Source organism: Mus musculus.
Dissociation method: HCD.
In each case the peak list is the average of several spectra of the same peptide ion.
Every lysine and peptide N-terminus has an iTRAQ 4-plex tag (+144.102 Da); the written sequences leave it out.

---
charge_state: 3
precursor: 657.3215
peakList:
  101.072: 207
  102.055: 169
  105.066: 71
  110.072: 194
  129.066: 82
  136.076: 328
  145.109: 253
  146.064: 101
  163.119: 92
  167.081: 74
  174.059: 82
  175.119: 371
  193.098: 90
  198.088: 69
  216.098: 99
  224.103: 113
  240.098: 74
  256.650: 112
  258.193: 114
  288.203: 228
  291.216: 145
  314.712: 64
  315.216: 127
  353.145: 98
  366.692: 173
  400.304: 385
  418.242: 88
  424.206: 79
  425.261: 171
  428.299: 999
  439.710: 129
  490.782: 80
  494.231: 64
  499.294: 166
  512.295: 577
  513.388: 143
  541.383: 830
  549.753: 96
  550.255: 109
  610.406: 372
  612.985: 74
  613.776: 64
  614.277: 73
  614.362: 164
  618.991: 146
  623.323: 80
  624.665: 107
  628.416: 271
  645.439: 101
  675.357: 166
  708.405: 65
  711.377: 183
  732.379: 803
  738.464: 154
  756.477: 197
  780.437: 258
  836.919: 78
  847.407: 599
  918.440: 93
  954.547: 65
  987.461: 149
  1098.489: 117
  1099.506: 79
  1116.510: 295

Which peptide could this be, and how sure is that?
LGLLSQES(ph)ADGYSHLR, 99%

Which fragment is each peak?
y1 = 175.119; y2 = 288.203; y3 = 425.261; y4 = 512.295; y4^2+ = 256.650; y5 = 675.357; y6 = 732.379; y6^2+ = 366.692; y7 = 847.407; y7^2+ = 424.206; y8 = 918.440; b1 = 258.193; b2 = 315.216; b3 = 428.299; b4 = 541.383; b5 = 628.416; b6 = 756.477; y9-H3PO4 = 987.461; y9-H3PO4^2+ = 494.231; y10-H3PO4 = 1116.510; b5-H2O = 610.406; b6-H2O = 738.464; b8-H3PO4 = 954.547; a3 = 400.304; a4 = 513.388; precursor-H3PO4^3+ = 624.665; int(SQ-H2O) = 198.088; int(SQ) = 216.098; imm Q = 101.072; imm E = 102.055; imm H = 110.072; imm Y = 136.076; whole tag = 145.109

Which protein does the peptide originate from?
Ankycorbin (Rai14, Q9EP71), residues 509 to 524.